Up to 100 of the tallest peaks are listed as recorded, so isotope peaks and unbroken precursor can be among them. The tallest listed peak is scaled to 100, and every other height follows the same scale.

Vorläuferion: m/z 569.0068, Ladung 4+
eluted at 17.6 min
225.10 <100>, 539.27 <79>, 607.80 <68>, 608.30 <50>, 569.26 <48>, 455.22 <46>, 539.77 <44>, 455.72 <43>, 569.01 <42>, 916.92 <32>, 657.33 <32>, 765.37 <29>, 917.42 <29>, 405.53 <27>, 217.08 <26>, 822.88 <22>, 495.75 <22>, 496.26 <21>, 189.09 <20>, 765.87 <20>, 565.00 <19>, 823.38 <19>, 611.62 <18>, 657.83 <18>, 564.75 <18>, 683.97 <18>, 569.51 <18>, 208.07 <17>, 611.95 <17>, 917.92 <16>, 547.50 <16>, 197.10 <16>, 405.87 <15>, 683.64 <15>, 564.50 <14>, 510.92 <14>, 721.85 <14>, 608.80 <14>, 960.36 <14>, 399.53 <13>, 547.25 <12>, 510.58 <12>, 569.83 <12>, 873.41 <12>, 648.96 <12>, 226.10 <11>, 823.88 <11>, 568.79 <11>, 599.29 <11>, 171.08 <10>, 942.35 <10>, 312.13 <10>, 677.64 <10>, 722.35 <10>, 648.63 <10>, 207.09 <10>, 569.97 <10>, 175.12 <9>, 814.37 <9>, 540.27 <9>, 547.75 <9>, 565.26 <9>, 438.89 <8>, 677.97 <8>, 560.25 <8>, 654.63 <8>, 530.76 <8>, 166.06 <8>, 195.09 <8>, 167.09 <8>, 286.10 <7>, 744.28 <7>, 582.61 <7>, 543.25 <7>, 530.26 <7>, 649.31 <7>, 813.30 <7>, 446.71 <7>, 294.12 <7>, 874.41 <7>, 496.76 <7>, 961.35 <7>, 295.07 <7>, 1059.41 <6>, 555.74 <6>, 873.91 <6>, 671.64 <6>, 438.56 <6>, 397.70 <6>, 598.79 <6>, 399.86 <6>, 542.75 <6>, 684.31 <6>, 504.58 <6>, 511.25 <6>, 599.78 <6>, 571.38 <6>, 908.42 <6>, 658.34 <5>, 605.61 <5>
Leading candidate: SHSESTDSEVHSGGSHRPHSR (0.99)
PTMs: none | Formula: C89H137N35O36 | Calculated mass: 2271.9965 Da | Precursor mass error: +0.7 ppm | Bonds covered: 14 of 20 | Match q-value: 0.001 | Protein match: Filaggrin-2 (FLG2, Q5D862) | Observed mass: 2271.998 Da | Peptide ends: one end was not made by the enzyme | Residues whose order the peaks leave open: G13-R17, P18-S20
Identified fragments:
mz,ion
171.08,internal ST-H2O
175.12,y1
189.09,internal ST
197.10,a2
207.09,b2-H2O
217.08,internal SE
225.10,b2
226.10,b2 iso1
294.12,b3-H2O
312.13,b3
405.53,y11 3+
405.87,y11 3+ iso1
438.56,y12 3+
438.89,y12 3+ iso1
495.75,y9 2+
496.26,y4
510.58,y14 3+
510.92,y14 3+ iso1
511.25,y14 3+ iso2
530.26,y10-H2O 2+
530.76,y10-NH3 2+
539.27,y10 2+
539.77,y10 2+ iso1
540.27,y10 2+ iso2
547.25,y20 4+
547.50,y20 4+ iso1
547.75,y20 4+ iso2
564.50,p-H2O 4+
564.75,p-NH3 4+
565.00,p-NH3 4+ iso1
565.26,p-NH3 4+ iso2
569.01,p 4+
569.26,p 4+ iso1
569.51,p 4+ iso2
582.61,y16 3+
598.79,y11-H2O 2+
599.29,y11-NH3 2+
607.80,y11 2+
608.30,y11 2+ iso1
608.80,y11 2+ iso2
611.62,y17 3+
611.95,y17 3+ iso1
654.63,y18 3+
657.33,y12 2+
657.83,y12 2+ iso1
658.34,y12 2+ iso2
683.64,y19 3+
683.97,y19 3+ iso1
684.31,y19 3+ iso2
721.85,y13 2+
722.35,y13 2+ iso1
744.28,b7
765.37,y14 2+
765.87,y14 2+ iso1
813.30,b8-H2O
814.37,y15-NH3 2+
822.88,y15 2+
823.38,y15 2+ iso1
823.88,y15 2+ iso2
873.41,y16 2+
873.91,y16 2+ iso1
874.41,y16 2+ iso2
908.42,y17-NH3 2+
916.92,y17 2+
917.42,y17 2+ iso1
917.92,y17 2+ iso2
942.35,b9-H2O
960.36,b9
1059.41,b10

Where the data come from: Origin (species): Homo sapiens. The sample: material: healthy skin; clinical group: healthy volunteer. Protease: trypsin. Acquisition details: instrument Q Exactive, fragmentation HCD.